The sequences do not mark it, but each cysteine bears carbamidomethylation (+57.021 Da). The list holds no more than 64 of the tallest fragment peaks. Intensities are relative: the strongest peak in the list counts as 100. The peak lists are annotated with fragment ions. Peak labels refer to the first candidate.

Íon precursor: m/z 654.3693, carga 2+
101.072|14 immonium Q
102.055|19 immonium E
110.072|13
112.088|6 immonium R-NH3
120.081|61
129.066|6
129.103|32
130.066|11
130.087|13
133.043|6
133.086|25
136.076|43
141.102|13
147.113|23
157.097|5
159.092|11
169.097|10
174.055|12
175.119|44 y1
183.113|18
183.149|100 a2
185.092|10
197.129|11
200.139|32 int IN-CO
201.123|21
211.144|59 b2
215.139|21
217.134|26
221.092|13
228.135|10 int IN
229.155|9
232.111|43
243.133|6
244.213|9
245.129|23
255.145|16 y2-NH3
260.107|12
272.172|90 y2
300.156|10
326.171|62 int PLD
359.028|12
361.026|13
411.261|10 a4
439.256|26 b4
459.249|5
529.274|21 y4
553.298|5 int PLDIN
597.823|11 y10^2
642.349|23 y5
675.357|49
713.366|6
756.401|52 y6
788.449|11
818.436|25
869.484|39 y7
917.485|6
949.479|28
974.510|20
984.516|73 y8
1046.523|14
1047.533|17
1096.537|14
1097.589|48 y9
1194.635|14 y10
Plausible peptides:
- LPLDINIQEPR [0.99]
Modifications: none
Elemental formula: C58H98N16O18
Calculated monoisotopic mass: 1306.7245 Da
Bonds covered: 9 of 10
Measured neutral mass: 1306.724 Da
Residues the ladder does not order: Q8-E9

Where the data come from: Species sampled: Homo sapiens. Sample details: material: primary macrophages; treatment: influenza A virus infection (H3N2 Udorn); time: 6 h; extract: phosphopeptide enrichment (iron affinity); method: Q Exactive positive DDA top10 HCD, 110 min gradient. Fragmented using HCD.